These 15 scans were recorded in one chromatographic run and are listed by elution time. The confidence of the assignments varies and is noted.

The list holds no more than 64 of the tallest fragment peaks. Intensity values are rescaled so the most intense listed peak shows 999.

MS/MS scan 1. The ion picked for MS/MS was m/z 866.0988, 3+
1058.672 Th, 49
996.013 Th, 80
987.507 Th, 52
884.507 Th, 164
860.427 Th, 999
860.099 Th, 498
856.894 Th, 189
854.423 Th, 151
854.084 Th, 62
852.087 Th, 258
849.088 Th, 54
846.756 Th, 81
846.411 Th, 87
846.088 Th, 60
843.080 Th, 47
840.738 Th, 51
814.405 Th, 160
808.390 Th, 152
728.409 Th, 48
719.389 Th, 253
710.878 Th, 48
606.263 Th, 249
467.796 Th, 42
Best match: GGYRGDRPQGDRPQGDRPQQTVR
Confidence: low
Peak annotations:
728.41 y6
884.51 y7
719.39 y12++
996.01 y17++
606.26 b6
856.89 b16++
710.88 y12-NH3++
987.51 y17-NH3++
860.10 parent-H2O+++
860.43 parent-NH3+++

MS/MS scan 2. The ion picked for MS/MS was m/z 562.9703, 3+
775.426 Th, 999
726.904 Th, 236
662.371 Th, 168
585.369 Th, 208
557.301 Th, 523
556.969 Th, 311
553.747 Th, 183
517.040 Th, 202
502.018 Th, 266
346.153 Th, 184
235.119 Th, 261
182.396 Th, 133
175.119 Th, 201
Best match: HPEKQNRPDTPVLR
Confidence: fairly high
Chemical formula: C72H119N25O22
Mass error: -4.2 ppm
Cleavages seen: 5 of 13
Peak annotations:
175.12 y1
585.37 y5
662.37 y11++
726.90 y12++
775.43 y13++
235.12 b2
346.15 b3-H2O
556.97 parent-H2O+++
557.30 parent-NH3+++

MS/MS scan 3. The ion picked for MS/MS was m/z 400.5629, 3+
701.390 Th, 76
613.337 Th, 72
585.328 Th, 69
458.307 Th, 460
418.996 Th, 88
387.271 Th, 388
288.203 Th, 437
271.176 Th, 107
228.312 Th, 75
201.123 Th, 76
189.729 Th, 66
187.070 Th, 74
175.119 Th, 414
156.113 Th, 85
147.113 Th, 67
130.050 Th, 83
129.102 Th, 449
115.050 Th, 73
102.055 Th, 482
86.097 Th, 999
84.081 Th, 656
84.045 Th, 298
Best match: AKDLAGGEAVIR
Confidence: high
Chemical formula: C51H90N16O17
Mass error: -0.1 ppm
Cleavages seen: 6 of 11
Peak annotations:
175.12 y1
288.20 y2
387.27 y3
458.31 y4
701.39 y7
613.34 b7
271.18 y2-NH3
115.05 GG internal
187.07 GE internal
84.05 E-H2O immonium
84.08 K-NH3 immonium
86.10 L/I immonium
102.06 E immonium

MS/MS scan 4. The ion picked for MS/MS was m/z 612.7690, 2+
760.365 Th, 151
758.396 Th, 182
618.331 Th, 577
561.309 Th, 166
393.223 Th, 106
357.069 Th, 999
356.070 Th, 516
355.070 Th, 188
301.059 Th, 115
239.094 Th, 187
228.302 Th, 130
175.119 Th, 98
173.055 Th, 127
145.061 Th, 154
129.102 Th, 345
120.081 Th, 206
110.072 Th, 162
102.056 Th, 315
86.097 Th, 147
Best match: DGETGM[Oxidation]GPAFAR
Confidence: fairly high
Chemical formula: C50H77N15O19S
Mass error: -0.5 ppm
Cleavages seen: 5 of 11
Peak annotations:
175.12 y1
393.22 y3
561.31 y5
618.33 y6
173.06 b2
758.40 y8-CH4SO
145.06 a2
102.06 E immonium
120.08 F immonium

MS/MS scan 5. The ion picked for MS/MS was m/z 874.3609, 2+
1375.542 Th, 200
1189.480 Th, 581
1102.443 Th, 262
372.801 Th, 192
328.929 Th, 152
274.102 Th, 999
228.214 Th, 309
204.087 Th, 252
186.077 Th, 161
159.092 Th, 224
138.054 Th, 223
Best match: SGEVWSGGSGGSGHTDDVG
Confidence: low
Peak annotations:
1102.44 y13
1189.48 y14
1375.54 y15
274.10 b3
159.09 W immonium

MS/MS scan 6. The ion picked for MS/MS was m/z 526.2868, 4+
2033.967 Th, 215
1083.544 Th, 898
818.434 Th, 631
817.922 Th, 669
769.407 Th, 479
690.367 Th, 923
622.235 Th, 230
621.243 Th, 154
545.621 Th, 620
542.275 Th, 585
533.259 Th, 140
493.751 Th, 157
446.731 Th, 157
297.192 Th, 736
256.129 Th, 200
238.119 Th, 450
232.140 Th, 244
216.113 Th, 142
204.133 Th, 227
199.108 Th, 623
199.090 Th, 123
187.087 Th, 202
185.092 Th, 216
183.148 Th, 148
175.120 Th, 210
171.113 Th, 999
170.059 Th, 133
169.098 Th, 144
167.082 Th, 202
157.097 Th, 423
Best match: GVIPTPSAPAKPPEAQGGKDGK
Confidence: fairly high
Chemical formula: C92H152N26O30
Mass error: +0.6 ppm
Cleavages seen: 7 of 21
Peak annotations:
204.13 y2
493.75 y10++
1083.54 y11
542.28 y11++
690.37 y14++
769.41 y16++
817.92 y17++
545.62 y17+++
157.10 b2
167.08 PS-H2O internal
169.10 AP internal
171.11 PT-CO internal
185.09 PS internal
199.11 PT internal
238.12 PSA-H2O internal
256.13 PSA internal
297.19 PAK internal

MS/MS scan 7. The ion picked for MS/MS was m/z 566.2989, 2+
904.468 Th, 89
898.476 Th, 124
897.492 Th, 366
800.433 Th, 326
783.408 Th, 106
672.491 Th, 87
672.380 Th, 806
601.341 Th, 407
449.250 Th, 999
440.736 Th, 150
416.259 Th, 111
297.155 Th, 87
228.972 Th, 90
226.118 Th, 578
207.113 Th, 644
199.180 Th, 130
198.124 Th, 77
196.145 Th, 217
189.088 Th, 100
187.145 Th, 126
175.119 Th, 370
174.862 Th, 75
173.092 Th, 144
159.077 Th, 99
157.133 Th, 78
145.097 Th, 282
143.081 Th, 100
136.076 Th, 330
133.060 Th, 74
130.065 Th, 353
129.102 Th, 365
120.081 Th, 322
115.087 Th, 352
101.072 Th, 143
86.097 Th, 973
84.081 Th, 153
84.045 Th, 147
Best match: SFPQAGQGALR
Confidence: high
Chemical formula: C49H78N16O15
Mass error: -0.0 ppm
Cleavages seen: 6 of 10
Peak annotations:
175.12 y1
416.26 y4
601.34 y6
672.38 y7
800.43 y8
897.49 y9
449.25 y9++
783.41 y8-NH3
440.74 y9-NH3++
207.11 a2
198.12 PQ-CO internal
226.12 PQ internal
297.16 PQA internal
84.05 Q-NH3 immonium
86.10 L/I immonium
101.07 Q immonium
120.08 F immonium

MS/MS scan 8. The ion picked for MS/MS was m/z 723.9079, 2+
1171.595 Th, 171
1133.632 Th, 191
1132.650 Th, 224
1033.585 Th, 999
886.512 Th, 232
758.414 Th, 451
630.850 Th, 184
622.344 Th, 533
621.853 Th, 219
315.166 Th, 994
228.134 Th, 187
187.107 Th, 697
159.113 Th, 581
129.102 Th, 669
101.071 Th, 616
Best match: SVQVFKDNAVALR
Confidence: fairly high
Chemical formula: C64H107N19O19
Mass error: +1.5 ppm
Cleavages seen: 5 of 12
Peak annotations:
758.41 y7
886.51 y8
1033.59 y9
1132.65 y10
630.85 y11++
187.11 b2
315.17 b3
621.85 y11-H2O++
622.34 y11-NH3++
159.11 a2
228.13 VQ internal
101.07 Q immonium

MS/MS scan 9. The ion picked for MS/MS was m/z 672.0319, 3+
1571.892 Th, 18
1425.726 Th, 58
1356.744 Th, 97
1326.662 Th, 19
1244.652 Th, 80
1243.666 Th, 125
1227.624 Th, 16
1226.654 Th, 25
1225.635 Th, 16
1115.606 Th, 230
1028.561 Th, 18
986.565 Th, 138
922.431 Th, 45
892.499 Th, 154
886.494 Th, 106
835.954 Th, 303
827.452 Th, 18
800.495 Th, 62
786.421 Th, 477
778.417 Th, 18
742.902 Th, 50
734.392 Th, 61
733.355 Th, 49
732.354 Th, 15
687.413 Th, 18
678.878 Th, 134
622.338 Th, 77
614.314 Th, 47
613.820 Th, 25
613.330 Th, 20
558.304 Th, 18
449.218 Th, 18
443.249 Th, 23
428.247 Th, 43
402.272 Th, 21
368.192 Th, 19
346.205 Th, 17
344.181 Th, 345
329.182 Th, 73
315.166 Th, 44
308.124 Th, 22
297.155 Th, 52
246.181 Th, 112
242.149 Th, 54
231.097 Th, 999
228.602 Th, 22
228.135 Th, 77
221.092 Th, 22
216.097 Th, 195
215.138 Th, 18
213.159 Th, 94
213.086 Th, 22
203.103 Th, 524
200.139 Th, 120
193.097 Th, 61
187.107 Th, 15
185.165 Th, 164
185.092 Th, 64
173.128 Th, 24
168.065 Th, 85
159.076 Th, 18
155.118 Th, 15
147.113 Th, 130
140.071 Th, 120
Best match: TELVSQLQEGEIREGVVK
Confidence: high
Chemical formula: C86H148N24O31
Mass error: -0.2 ppm
Cleavages seen: 14 of 17
Peak annotations:
147.11 y1
246.18 y2
173.13 y3++
402.27 y4
687.41 y6
800.50 y7
986.57 y9
1115.61 y10
558.30 y10++
1243.67 y11
622.34 y11++
1356.74 y12
678.88 y12++
742.90 y13++
786.42 y14++
835.95 y15++
892.50 y16++
231.10 b2
344.18 b3
443.25 b4
613.33 y11-H2O++
613.82 y11-NH3++
734.39 y13-NH3++
827.45 y15-NH3++
213.09 b2-H2O
203.10 a2
185.17 LV-CO internal
187.11 VS internal
213.16 LV internal
216.10 SQ internal
242.15 QL internal
297.16 VSQ-H2O internal
315.17 VSQ internal
329.18 SQL internal
428.25 LVSQ internal

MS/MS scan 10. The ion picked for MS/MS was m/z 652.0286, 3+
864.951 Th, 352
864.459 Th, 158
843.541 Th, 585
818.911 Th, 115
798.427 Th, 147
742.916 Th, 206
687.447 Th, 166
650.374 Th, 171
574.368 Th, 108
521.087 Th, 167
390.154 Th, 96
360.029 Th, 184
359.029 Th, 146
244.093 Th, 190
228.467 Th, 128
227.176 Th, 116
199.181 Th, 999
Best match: LLDQGQAGDNVGVLLRGTK
Confidence: fairly high
Chemical formula: C83H144N26O28
Mass error: -0.2 ppm
Cleavages seen: 6 of 18
Peak annotations:
574.37 y5
687.45 y6
843.54 y8
650.37 y13++
742.92 y15++
864.46 y17++
227.18 b2
798.43 y16-NH3++
199.18 a2
244.09 DQ internal

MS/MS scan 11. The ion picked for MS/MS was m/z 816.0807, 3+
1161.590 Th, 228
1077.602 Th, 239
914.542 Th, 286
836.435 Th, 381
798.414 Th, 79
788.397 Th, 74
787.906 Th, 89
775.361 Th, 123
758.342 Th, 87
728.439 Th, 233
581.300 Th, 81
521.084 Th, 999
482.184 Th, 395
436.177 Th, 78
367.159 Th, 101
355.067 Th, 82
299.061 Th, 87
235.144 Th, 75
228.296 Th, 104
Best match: SPEANYLPGPDDIYVSPSQIRK
Confidence: low
Peak annotations:
728.44 y6
914.54 y8
1077.60 y9
787.91 y14++
836.44 y15++
775.36 b7
367.16 b4-H2O
482.18 b5-NH3

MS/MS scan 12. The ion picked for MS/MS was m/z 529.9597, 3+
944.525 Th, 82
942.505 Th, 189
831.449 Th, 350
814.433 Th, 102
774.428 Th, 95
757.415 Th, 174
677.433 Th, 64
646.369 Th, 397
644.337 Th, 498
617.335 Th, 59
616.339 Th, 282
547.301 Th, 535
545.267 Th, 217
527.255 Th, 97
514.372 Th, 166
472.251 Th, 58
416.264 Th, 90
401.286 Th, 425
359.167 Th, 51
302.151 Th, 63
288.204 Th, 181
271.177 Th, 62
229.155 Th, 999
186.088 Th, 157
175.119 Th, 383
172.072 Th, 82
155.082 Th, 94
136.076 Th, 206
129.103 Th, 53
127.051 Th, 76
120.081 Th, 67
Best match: SRDVSVLGQVMQLR
Confidence: high
Chemical formula: C66H118N22O21S
Mass error: +0.6 ppm
Cleavages seen: 10 of 13
Peak annotations:
175.12 y1
288.20 y2
416.26 y3
547.30 y4
646.37 y5
774.43 y6
831.45 y7
944.53 y8
359.17 b3
545.27 b5
644.34 b6
757.42 b7
814.43 b8
942.51 b9
271.18 y2-NH3
527.26 b5-H2O
616.34 a6
186.09 GQ internal

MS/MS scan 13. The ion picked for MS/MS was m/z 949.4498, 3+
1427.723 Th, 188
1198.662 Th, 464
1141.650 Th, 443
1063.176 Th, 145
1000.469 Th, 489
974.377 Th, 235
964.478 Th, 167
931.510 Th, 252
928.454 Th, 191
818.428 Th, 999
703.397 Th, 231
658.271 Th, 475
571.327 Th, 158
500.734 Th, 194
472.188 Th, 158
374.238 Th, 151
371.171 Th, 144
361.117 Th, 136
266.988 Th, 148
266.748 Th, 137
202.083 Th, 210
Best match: SNNSSAETEAPETTGGDGPLLDLTDAGVK
Confidence: fairly high
Chemical formula: C116H188N32O51
Mass error: +6.1 ppm
Cleavages seen: 9 of 28
Peak annotations:
374.24 y4
703.40 y7
818.43 y8
931.51 y9
1141.65 y11
571.33 y11++
1198.66 y12
1427.72 y15
928.45 y19++
202.08 b2
974.38 b10-NH3

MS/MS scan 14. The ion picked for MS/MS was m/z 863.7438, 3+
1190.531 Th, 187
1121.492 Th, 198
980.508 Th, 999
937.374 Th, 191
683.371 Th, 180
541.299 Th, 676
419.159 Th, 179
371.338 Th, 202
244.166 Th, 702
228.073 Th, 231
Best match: MTDAQGFDALASLSSNPEAAAPAEPK
Confidence: fairly high
Chemical formula: C110H173N29O41S
Mass error: +1.2 ppm
Cleavages seen: 7 of 25
Peak annotations:
244.17 y2
541.30 y5
683.37 y7
980.51 y10
419.16 b4
937.37 b9
1121.49 b11
1190.53 b12-H2O

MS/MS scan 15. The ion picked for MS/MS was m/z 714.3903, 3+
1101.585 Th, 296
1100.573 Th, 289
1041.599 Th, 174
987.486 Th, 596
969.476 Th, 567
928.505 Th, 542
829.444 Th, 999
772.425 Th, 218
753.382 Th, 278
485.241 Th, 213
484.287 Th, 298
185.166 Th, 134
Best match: RVVEPGDFSILVGPNSVDLK
Confidence: fairly high
Chemical formula: C96H157N25O30
Mass error: -1.7 ppm
Cleavages seen: 7 of 19
Peak annotations:
772.43 y7
829.44 y8
928.51 y9
1041.60 y10
484.29 b4
753.38 b7
987.49 b9
1100.57 b10
969.48 b9-H2O
485.24 b9-H2O++
1101.59 b10 M+1

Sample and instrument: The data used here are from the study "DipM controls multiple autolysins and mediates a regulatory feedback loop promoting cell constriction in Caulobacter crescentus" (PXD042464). Taxon: Caulobacter vibrioides. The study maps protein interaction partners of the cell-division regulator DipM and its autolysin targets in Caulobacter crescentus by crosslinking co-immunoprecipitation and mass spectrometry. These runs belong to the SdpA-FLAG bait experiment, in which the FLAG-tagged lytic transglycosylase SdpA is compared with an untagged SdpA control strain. The sample: strain: NA1000 derivative; material: cells; extract: anti-FLAG co-immunoprecipitation after formaldehyde crosslinking. The proteins underwent trypsin digestion. The measurements used Q Exactive Plus as the mass spectrometer and HCD for fragmentation.